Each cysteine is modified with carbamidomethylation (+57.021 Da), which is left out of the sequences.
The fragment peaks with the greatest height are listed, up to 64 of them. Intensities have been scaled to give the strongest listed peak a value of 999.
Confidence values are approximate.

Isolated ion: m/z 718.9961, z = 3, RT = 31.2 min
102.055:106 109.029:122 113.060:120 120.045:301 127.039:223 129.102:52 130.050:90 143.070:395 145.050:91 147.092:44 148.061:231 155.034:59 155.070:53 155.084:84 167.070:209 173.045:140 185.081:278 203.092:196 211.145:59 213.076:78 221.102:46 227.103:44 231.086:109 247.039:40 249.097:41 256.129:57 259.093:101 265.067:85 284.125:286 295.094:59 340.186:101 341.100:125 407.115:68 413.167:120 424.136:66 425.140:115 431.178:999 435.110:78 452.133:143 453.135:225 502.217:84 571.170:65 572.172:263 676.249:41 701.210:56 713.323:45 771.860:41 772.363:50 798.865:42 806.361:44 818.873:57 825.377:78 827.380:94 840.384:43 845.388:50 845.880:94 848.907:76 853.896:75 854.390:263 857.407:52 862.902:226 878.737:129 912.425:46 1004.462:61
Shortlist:
1) LPEPMQESKAEGNNQAPGEE, 0.90
Modifications: none
Precursor error: +6.0 ppm
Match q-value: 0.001
Species: Homo sapiens
Measured neutral mass: 2153.966 Da
Residues the ladder does not order: L1-P2, P4-E7, K9-Q15, P17-E19
Peak labels: 102.055 = imm. E | 130.050 = y1-H2O | 148.061 = y1 | 211.145 = b2 | 259.093 = y2-H2O | 284.125 = internal PGE | 340.186 = b3 | 413.167 = y4-H2O | 431.178 = y4 | 502.217 = y5 | 713.323 = p-NH3+++ | 818.873 = b15-NH3++ | 825.377 = b7 | 827.380 = b15++ | 853.896 = b16-H2O++ | 854.390 = b16-NH3++ | 862.902 = b16++ | 912.425 = b8 | 1004.462 = b19++

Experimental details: The sample material stems from Homo sapiens. Sample details: genotype: CPE knockout. Undigested sample; no protease applied. The instrument used was Orbitrap Exploris 480.